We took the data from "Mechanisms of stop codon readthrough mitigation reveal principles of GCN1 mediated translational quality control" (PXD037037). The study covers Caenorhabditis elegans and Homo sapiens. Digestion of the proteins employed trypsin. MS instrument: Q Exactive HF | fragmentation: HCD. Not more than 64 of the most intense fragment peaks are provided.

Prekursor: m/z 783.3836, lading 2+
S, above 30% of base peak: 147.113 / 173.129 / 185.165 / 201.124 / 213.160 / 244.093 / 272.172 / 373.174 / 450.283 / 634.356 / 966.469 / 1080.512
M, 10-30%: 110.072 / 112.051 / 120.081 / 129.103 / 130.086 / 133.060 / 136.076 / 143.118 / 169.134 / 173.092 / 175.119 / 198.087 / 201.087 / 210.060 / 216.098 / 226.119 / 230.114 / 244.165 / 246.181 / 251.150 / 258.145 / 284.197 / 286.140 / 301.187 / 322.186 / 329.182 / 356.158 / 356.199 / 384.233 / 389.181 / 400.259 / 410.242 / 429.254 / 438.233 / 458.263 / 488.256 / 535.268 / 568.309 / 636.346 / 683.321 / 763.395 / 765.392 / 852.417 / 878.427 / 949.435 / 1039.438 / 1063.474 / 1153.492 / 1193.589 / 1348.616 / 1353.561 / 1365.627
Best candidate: SLGDLNNSEADFRK
Probability: 99%
PTMs: none
Calculated mass: 1564.7481 Da
Explained intensity: 42%
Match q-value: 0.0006
Precursor neutral mass: 1564.753 Da
Peptide ends: one end was not made by the enzyme
Order not shown by the fragments: S1-L2, A10-D11, F12-R13
Fragment annotation: imm(F) = 120.08 | y1-H2O = 129.10 | y1-NH3 = 130.09 | y1 = 147.11 | a2 = 173.13 | b2 = 201.12 | b3 = 258.15 | int LGD = 286.14 | b4 = 373.17 | y3 = 450.28 | y5 = 636.35 | y12(2+) = 683.32 | y6 = 765.39 | y7 = 852.42 | y8-NH3 = 949.44 | y8 = 966.47 | y9-NH3 = 1063.47 | y9 = 1080.51 | y10 = 1193.59 | y12-NH3 = 1348.62 | y12 = 1365.63